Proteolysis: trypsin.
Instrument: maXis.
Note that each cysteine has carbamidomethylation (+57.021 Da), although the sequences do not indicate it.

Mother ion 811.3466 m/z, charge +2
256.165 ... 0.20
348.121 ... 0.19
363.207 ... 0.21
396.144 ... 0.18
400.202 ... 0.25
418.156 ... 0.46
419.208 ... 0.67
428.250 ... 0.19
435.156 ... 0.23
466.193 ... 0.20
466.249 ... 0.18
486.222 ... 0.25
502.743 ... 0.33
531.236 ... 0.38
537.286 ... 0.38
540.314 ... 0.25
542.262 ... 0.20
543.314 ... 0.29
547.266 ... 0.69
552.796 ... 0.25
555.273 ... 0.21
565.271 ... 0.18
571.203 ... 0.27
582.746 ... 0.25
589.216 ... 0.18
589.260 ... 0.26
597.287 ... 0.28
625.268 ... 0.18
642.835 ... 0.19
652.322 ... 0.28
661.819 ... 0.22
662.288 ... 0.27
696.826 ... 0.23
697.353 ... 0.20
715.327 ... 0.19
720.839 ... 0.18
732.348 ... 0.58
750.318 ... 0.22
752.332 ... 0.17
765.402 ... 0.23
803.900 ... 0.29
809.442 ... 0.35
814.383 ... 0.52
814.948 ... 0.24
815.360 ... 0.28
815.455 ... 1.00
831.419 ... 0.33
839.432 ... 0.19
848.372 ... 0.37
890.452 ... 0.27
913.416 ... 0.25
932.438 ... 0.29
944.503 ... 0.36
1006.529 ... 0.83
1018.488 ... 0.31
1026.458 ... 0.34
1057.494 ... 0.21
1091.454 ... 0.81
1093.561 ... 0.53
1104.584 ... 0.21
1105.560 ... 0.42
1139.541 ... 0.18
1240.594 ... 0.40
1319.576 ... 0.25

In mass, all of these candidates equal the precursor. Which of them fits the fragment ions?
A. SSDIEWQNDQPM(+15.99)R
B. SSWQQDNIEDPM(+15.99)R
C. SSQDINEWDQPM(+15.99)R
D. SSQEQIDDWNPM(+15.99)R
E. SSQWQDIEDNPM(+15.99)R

Answer: C
The b and y ion matches total 3 for A, 1 for B, 8 for C, 2 for D and 2 for E.

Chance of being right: 0.99
Annotated peaks: b4 418.156, y3 419.208, b5 531.236, y4 547.266, y5 662.288, y6 848.372, y7-CH4SO 913.416, y8 1091.454, y10 1319.576